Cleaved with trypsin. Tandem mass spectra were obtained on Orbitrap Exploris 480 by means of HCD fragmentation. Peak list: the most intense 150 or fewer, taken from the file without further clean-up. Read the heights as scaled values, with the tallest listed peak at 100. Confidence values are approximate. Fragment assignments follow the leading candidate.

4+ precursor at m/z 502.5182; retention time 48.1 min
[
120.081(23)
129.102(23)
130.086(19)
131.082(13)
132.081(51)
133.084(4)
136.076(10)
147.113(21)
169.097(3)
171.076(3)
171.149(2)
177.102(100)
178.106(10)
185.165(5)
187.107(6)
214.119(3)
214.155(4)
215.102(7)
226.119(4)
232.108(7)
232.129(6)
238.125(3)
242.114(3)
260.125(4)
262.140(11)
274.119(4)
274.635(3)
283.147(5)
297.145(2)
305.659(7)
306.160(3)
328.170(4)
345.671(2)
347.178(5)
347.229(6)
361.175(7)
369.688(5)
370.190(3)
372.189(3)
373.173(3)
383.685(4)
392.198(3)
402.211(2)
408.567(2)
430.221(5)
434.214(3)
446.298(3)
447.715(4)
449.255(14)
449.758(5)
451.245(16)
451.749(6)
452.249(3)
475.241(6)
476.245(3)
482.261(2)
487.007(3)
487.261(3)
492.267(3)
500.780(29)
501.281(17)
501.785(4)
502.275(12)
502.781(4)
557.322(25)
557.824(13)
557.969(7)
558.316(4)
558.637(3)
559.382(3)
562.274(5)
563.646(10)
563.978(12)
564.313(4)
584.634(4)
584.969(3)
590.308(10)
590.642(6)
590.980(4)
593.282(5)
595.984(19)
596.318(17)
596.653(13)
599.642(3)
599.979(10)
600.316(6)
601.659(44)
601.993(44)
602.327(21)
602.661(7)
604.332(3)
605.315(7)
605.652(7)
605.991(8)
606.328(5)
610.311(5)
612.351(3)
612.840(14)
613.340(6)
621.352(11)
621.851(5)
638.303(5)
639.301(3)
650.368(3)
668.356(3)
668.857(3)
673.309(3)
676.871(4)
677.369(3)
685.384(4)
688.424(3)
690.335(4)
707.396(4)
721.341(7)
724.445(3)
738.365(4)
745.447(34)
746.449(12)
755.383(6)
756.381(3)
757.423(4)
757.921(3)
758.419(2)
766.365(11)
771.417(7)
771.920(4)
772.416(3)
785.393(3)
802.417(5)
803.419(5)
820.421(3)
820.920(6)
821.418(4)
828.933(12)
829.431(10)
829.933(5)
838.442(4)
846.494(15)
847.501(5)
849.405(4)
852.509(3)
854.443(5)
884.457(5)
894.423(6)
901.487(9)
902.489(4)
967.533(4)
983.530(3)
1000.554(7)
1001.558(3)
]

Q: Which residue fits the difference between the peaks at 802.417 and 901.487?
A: The step is 99.070; valine (V) has residue mass 99.068 and matches it.

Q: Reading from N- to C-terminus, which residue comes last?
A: Lysine, written K.

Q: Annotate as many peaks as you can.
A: 147.113 (y_1), 262.140 (y_2), 802.417 (y_6), 901.487 (y_7), 451.245 (y_7^2), 1000.554 (y_8), 500.780 (y_8^2), 557.322 (y_9^2), 621.352 (y_10^2), 685.384 (y_11^2), 563.646 (y_13^3), 601.659 (y_14^3), 475.241 (b_3), 238.125 (b_3^2), 638.303 (b_4), 766.365 (b_5), 383.685 (b_5^2), 894.423 (b_6), 447.715 (b_6^2), 129.102 (y_1-H2O), 130.086 (y_1-NH3), 372.189 (y_3-H2O), 373.173 (y_3-NH3), 785.393 (y_6-NH3), 884.457 (y_7-NH3), 983.530 (y_8-NH3), 492.267 (y_8-NH3^2), 612.351 (y_10-H2O^2), 612.840 (y_10-NH3^2), 676.871 (y_11-NH3^2), 177.102 (a_1), 610.311 (a_4), 738.365 (a_5), 434.214 (int. NRY), 562.274 (int. NRYQ), 120.081 (F immonium), 136.076 (Y immonium), 178.106 (a_1 isotope), 451.749 (y_7^2 isotope), 452.249 (y_7^2 2nd isotope), 476.245 (b_3 isotope), 501.281 (y_8^2 isotope), 501.785 (y_8^2 2nd isotope), 557.824 (y_9^2 isotope), 563.978 (y_13^3 isotope), 564.313 (y_13^3 2nd isotope), 601.993 (y_14^3 isotope), 602.327 (y_14^3 2nd isotope), 602.661 (y_14^3 3rd isotope), 613.340 (y_10-NH3^2 isotope), 621.851 (y_10^2 isotope), 639.301 (b_4 isotope), 677.369 (y_11-NH3^2 isotope), 902.489 (y_7 isotope), 1001.558 (y_8 isotope)

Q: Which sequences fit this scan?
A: [Carbamidomethyl]-FNRYQQLVVRQQQDK 85%

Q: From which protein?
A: Eukaryotic translation initiation factor 3 subunit H (LOC113501042, A0A7E5WAY5), residues 240 to 254.

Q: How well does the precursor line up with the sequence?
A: Compared with the calculated m/z (502.5184), the error amounts to -0.5 ppm.